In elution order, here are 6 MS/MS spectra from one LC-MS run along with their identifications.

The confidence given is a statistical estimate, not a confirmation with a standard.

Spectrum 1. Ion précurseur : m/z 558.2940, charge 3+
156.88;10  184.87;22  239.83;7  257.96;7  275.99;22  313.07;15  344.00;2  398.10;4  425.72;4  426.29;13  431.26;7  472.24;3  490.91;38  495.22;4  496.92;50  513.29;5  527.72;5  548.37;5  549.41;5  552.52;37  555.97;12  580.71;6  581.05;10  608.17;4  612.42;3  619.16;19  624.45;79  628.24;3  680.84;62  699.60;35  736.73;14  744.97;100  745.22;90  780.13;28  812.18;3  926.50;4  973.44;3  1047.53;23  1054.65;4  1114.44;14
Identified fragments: 275.99 y2 +EK, 619.16 y5 +PMD, 431.26 y7++ +NK, 1047.53 y8 +W, 581.05 y9++ +L, 624.45 y10++ +S, 680.84 y11++ +I, 744.97 y12++ +Q, 496.92 y12+++, 780.13 y13++ +A, 184.87 b2 +LA, 313.07 b3 +Q, 426.29 b4 +I, 513.29 b5 +S, 812.18 b7 +LW, 926.50 b8 +N, 1054.65 b9 +K, 527.72 b9++, 699.60 b12++ +PMD, 257.96 y2-H2O, 495.22 b5-H2O, 608.17 b6-H2O, 156.88 a2 or b3++, 552.52 precursor-H2O+++
ID: LAQISLWNKPMDEK (99%)
PTMs: none; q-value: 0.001; Protein: Conserved uncharacterized zinc binding protein (TOL2_C10430, K0NH70); Location: 62-75; Observed mass: 1671.860 Da; Order not fixed by the main ion series: P10-D12, E13-K14

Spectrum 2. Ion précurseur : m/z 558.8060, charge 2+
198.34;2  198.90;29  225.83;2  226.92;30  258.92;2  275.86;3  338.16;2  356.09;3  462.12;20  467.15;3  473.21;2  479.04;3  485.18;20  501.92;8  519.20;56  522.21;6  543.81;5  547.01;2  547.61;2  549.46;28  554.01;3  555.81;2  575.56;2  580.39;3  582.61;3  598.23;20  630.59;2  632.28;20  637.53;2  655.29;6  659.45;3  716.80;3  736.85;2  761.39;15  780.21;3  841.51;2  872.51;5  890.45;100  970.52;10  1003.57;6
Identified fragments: 462.12 y3 +WEK, 519.20 y4 +G, 632.28 y5 +L, 761.39 y6 +E, 890.45 y7 +E, 1003.57 y8 +L, 226.92 b2 +IL, 356.09 b3 +E, 485.18 b4 +E, 598.23 b5 +L, 655.29 b6 +G, 841.51 b7 +W, 970.52 b8 +E, 338.16 b3-H2O, 467.15 b4-H2O, 580.39 b5-H2O, 637.53 b6-H2O, 198.90 a2, 549.46 precursor-H2O++
ID: ILEELGWEK (99%)
PTMs: none; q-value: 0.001; Protein: MvhD6: methyl-viologen-reducing hydrogenase, delta subunit (mvhD6, K0NHG8); Location: 91-99; Observed mass: 1115.597 Da; Order not fixed by the main ion series: none

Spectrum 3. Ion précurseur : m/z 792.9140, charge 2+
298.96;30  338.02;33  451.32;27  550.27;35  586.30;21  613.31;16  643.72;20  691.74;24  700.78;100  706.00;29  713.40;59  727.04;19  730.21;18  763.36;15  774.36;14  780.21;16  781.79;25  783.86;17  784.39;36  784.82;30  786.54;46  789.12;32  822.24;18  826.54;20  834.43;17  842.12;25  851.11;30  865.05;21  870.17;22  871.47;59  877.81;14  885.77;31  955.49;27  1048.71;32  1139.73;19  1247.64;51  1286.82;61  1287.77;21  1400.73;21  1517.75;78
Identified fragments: 338.02 y2 +YR, 451.32 y3 +L, 550.27 y4 +V, 713.40 y5 +Y, 826.54 y6 +I, 955.49 y7 +E, 1286.82 y10 +PYA, 643.72 y10++, 1400.73 y11 +N, 700.78 y11++, 298.96 b3 +AIN, 1247.64 b11, 586.30 y9-H2O++, 613.31 b6-NH3, 783.86 precursor-H2O++, 784.82 precursor-NH3++, 1287.77 y10 13C
ID: AINPYAEIYVLYR (99%)
PTMs: none; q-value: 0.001; Protein: HdlA7: heterodisulfide reductase-like protein, iron-sulfur subunit (hdlA7, K0NPG0); Location: 788-800; Observed mass: 1583.813 Da; Order not fixed by the main ion series: A1-I2, P4-A6, Y12-R13

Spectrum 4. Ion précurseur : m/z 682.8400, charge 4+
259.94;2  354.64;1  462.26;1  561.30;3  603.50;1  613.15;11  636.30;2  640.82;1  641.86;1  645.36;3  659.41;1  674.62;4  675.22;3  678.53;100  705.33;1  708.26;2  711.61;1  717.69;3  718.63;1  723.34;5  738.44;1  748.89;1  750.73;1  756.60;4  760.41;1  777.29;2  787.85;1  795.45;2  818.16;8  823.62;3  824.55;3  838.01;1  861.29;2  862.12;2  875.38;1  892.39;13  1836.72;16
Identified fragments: 259.94 y2 +LK, 561.30 y5 +VSD, 892.39 y8 +PSF, 1836.72 b16, 613.15 b16+++, 645.36 b17+++ +P, 674.62 b18+++ +S, 723.34 b19+++ +F, 756.60 b20+++ +V, 823.62 b22+++ +SD, 818.16 b22-NH3+++ or b22-H2O+++, 678.53 precursor-H2O++++
ID: AKHETPFLDQLESGPWPSFVSDLK (90%)
PTMs: none; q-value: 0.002; Protein: DsrA: sulfite reductase, dissimilatory-type, subunit alpha (dsrA, K0ND70); Location: 2-25; Observed mass: 2727.331 Da; Order not fixed by the main ion series: A1-W16, S21-D22, L23-K24

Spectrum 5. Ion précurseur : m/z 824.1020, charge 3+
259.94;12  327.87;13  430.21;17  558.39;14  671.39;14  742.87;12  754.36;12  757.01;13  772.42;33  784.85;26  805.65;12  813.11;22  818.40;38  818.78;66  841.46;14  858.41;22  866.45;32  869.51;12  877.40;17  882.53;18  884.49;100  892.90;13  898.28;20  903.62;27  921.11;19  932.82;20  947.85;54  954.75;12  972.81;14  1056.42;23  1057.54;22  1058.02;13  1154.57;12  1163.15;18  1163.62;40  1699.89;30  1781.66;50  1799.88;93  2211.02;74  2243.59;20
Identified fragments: 259.94 y2 +LK, 430.21 y4 +AV, 558.39 y5 +Q, 671.39 y6 +L, 772.42 y7 +T, 1699.89 y15, 884.49 b9, 1799.88 b17, 1056.42 b20++ +LQA, 2211.02 b21 +V, 866.45 b9-H2O, 947.85 b18-H2O++, 754.36 y7-H2O or b8-NH3, 877.40 y16-NH3++ or y16-H2O++, 818.40 precursor-H2O+++
ID: LLTGSDLAIDEQELSLTLQAVLK (90%)
PTMs: none; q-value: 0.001; Protein: Pal: predicted phenylalanine ammonia-lyase (pal, K0N7R8); Location: 265-287; Observed mass: 2469.284 Da; Order not fixed by the main ion series: L1-A8, D10-L16, L22-K23

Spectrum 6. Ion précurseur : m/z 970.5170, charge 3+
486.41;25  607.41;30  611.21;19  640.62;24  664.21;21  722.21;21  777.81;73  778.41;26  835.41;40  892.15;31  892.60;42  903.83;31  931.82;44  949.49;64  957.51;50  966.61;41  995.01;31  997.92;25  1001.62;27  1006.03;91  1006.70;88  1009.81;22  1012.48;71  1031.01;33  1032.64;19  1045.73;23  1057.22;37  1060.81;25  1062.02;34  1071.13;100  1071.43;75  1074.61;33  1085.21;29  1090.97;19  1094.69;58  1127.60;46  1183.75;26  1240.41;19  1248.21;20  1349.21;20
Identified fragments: 486.41 y8++, 607.41 y10++ +IE, 664.21 y11++ +I, 777.81 y13++ +DL, 835.41 y14++ +D, 892.15 y15++ +L, 949.49 y16++ +D, 1006.03 y17++ +L, 1183.75 y20++ +LIE, 1248.21 y21++ +E, 1012.48 b9, 1127.60 b10 or y19++
ID: ISVDELIELDLDDLIIERPILTMLK (90%)
PTMs: none; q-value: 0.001; Protein: PyrH: uridylate kinase (Uridine monophosphate kinase) (pyrH, K0NBW4); Location: 223-247; Observed mass: 2908.529 Da; Order not fixed by the main ion series: I1-D4, L6-E8, D13-L14, I16-E17, R18-K25

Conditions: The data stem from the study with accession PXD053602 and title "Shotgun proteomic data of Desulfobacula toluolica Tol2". In terms of species, the sample is from Desulfobacula toluolica Tol2. The study compares proteomes of the sulfate-reducing bacterium Desulfobacula toluolica Tol2 grown on different organic substrates, as part of a comparative proteogenomic analysis of six Desulfobacteraceae members. Soluble proteins were analysed by gel-free shotgun proteomics for each substrate condition. Recorded for this sample: strain: Tol2; material: cells. Protein digestion was performed with trypsin. Spectra from Bruker Daltonics amaZon series. Expect fragment mass errors of up to 0.5 m/z.